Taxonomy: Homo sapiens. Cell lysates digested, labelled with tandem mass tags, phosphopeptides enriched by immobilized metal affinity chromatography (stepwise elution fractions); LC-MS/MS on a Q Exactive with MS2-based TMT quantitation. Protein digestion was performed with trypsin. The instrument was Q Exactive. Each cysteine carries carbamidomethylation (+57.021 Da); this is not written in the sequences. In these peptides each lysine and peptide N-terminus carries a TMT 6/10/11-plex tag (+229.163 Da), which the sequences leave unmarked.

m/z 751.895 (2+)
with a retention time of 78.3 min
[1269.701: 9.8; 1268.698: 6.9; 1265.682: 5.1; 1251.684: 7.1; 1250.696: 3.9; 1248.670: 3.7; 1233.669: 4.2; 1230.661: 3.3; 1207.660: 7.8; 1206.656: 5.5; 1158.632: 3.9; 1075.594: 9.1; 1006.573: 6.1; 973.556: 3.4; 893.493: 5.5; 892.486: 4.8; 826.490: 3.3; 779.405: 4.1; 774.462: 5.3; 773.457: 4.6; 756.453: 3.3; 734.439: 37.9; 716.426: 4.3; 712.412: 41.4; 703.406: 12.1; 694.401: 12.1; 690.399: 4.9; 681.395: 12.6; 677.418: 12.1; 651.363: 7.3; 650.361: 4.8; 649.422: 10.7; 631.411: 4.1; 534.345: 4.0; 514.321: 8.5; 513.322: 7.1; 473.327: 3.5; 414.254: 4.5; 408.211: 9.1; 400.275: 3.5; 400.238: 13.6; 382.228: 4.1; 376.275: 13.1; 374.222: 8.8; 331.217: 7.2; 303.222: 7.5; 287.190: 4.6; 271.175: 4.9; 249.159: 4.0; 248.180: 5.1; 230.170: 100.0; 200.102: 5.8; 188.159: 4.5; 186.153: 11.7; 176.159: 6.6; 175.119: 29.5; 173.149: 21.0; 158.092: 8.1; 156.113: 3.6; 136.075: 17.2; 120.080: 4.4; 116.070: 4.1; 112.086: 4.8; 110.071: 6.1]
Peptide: TS[+79.9663]IIEAQYLR
Probability correct: 95%
PTMs: phosphorylation on S2
Chemical formula: C61[13C]4H109N15[15N]O22P
Bonds covered: 5 of 9
Protein: Protein RRP5 homolog (PDCD11, Q14690)
Position in protein: 437-446
Neutral mass: 1501.775 Da
Order not shown by the fragments: S2-I3, A6-L9
Fragment assignments: 112.086 Imm-R-NH3; 136.075 Imm-Y; 158.092 y1-NH3; 175.119 y1; 230.170 intact tag; 271.175 y2-NH3; 303.222 a1; 331.217 b1; 400.238 b2-H3PO4; 513.322 b3-H3PO4; 650.361 y5; 779.405 y6; 826.490 b6-H3PO4; 892.486 y7